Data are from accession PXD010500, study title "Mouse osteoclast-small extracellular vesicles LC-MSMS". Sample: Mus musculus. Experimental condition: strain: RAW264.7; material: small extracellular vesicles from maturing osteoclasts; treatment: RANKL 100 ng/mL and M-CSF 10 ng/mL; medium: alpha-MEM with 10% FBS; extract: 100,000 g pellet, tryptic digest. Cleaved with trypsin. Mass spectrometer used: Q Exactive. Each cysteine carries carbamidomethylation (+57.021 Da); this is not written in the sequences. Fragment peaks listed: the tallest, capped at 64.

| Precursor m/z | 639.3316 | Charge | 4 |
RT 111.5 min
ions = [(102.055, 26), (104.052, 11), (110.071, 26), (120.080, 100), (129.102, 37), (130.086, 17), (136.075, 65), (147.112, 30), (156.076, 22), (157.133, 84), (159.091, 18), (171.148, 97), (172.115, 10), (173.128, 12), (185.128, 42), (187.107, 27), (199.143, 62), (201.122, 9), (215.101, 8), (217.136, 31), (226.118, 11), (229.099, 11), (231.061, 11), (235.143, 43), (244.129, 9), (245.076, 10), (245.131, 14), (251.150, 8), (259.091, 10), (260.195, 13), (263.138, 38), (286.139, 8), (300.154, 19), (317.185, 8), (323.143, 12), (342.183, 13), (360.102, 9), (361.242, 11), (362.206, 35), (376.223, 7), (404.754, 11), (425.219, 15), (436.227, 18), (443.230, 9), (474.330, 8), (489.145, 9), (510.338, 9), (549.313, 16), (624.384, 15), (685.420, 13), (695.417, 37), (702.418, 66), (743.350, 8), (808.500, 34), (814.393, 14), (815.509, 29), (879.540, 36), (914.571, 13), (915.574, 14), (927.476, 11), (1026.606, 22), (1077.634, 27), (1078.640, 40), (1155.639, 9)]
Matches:
* LADVDKDGLLDDEEFALANHLIK - 99%
Mods: none
Elemental formula: C113H180N28O39
Theoretical neutral mass: 2553.2962 Da
Precursor error: +0.4 ppm
Matched intensity: 43%
Cleavages seen: 13 of 22
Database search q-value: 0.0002
From protein: EH domain-containing protein 1 (Ehd1, Q9WVK4)
Protein's organism: Mus musculus
Observed mass: 2553.297 Da
Labelled peaks: {"147.112": "y1", "260.195": "y2", "510.338": "y4", "624.384": "y5", "695.417": "y6", "808.500": "y7", "404.754": "y7++", "879.540": "y8", "1026.606": "y9", "1155.639": "y10", "185.128": "b2", "300.154": "b3", "814.393": "b8", "927.476": "b9", "129.102": "y1-H2O", "130.086": "y1-NH3", "157.133": "a2", "286.139": "int(ADV)", "323.143": "int(ANH)", "360.102": "int(DDE)", "436.227": "int(LANH)", "489.145": "int(DDEE)", "102.055": "imm. E", "110.071": "imm. H", "120.080": "imm. F"}
Probably mixed in: VVYVLPMLTIK (2+, m/z 638.39): b2 199.143, y3 361.242, b3 362.206, y4 474.330, y6 702.418, y7 815.509, y8 914.571, y9 1077.634